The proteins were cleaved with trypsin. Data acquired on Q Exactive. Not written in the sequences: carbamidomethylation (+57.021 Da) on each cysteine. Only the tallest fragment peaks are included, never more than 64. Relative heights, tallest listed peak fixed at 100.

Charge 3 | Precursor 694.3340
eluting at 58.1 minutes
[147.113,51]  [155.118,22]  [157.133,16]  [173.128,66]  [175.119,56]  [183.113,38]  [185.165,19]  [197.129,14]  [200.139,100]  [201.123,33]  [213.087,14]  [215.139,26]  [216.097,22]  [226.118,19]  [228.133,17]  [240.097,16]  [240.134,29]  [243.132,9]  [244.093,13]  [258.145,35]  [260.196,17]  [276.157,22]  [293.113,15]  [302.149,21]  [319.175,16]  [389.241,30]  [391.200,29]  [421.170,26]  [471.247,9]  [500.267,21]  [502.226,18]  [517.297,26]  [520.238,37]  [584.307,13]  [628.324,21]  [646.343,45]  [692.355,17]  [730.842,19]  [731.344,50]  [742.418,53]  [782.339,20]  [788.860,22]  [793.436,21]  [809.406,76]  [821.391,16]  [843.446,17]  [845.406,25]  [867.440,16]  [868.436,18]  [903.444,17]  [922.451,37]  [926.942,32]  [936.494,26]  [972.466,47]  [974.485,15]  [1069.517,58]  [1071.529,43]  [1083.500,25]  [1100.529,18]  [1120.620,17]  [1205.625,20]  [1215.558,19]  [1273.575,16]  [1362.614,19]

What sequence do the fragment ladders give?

The precursor appears at m/z 694.3340 with charge 3+; its neutral mass is 2079.980 Da.

The y series is read from the C-terminus and starts from water plus a proton (19.018):
y1 147.113: +128.095 = K
y2 276.157: +129.044 = E
y3 389.241: +113.084 = L/I
y4 517.297: +128.056 = Q
y5 646.343: +129.046 = E
y6 809.406: +163.063 = Y
y7 972.466: +163.060 = Y
y8 1100.529: +128.063 = Q
y9 1215.558: +115.029 = D
y10 1362.614: +147.056 = F
From: last y ion; to: whole peptide (MH+); difference: 718.37 = a stretch of undetermined residues

Together the steps give [gap 718.37]FDQYYEQLEK, with each open stretch written as its mass. Each L may be isoleucine.

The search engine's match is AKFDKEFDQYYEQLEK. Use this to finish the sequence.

718.37 = AKFDKE (calculated 718.365)
Its calculated mass is 2079.979 Da, and the precursor gives 2079.980.

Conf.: firm
Labelled peaks: 147.113 (y1), 183.113 (b2-NH3), 200.139 (b2), 258.145 (y2-H2O), 276.157 (y2), 389.241 (y3), 391.200 (int. KFD), 421.170 (int. YEQ), 500.267 (y4-NH3), 517.297 (y4), 520.238 (int. FDKE), 628.324 (y5-H2O), 646.343 (y5), 809.406 (y6), 972.466 (y7), 1083.500 (y8-NH3), 1100.529 (y8), 1215.558 (y9), 1362.614 (y10)